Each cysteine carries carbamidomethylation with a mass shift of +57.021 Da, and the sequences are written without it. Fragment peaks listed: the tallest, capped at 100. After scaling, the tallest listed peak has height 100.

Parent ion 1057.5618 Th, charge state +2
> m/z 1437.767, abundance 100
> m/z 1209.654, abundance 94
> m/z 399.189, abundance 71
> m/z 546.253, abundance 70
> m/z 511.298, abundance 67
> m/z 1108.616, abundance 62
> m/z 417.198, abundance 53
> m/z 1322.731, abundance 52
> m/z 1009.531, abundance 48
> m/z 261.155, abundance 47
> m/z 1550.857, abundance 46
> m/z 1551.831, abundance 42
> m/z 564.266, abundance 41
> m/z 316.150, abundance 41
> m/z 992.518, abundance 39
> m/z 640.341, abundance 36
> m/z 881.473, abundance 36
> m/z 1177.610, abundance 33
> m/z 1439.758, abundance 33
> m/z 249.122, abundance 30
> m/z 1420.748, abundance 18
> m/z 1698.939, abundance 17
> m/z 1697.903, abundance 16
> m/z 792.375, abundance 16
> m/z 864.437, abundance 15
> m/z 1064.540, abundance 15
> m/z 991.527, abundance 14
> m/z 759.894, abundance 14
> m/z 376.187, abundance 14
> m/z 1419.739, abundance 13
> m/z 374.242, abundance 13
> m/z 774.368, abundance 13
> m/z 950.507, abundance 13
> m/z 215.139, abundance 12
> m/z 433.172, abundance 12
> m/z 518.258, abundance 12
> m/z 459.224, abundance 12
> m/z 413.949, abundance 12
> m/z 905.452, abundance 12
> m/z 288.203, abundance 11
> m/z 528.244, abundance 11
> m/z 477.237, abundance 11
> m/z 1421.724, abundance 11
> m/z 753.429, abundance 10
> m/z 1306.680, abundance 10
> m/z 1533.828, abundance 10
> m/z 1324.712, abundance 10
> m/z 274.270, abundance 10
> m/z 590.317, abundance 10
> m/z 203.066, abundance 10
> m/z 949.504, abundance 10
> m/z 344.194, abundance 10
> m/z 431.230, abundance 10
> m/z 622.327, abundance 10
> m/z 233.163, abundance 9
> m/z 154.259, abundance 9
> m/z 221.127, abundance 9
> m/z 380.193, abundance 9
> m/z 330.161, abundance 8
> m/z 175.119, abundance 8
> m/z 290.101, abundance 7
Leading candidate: SDLTFLDLTVQQIEHLNK 99%
Modifications: none | Elemental formula: C94H152N24O31 | Monoisotopic mass: 2113.1055 Da | Precursor mass error: +1.7 ppm | Intensity explained: 75% | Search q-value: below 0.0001 | Observed mass: 2113.109 Da | Order not shown by the fragments: S1-D2, N17-K18
Assigned peaks:
b2	203.066
internal LT	215.139
internal TF-CO	221.127
internal TF	249.122
y2	261.155
b3	316.150
y3	374.242
internal FLD	376.187
internal IEH	380.193
b4-H2O	399.189
b4	417.198
internal DLTF	477.237
y4	511.298
b5-H2O	546.253
b5	564.266
y5-H2O	622.327
y5	640.341
y6	753.429
b7-H2O	774.368
b7	792.375
y7	881.473
b8	905.452
y8-H2O	991.527
y8-NH3	992.518
y8	1009.531
y9	1108.616
y10	1209.654
y11	1322.731
y12-H2O	1419.739
y12-NH3	1420.748
y12	1437.767
y13-NH3	1533.828
y13	1550.857
y14	1697.903

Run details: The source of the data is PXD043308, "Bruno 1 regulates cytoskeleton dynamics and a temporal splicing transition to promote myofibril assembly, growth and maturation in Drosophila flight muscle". Source species: Drosophila melanogaster. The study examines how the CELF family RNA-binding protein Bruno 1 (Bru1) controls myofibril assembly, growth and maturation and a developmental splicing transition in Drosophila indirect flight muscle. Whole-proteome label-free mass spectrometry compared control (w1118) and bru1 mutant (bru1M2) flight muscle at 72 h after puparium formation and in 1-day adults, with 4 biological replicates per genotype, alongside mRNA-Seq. Conditions of this sample: material: flight muscle. Digestion protease: trypsin. The mass spectrometer used was Q Exactive HF, with HCD as the fragmentation method.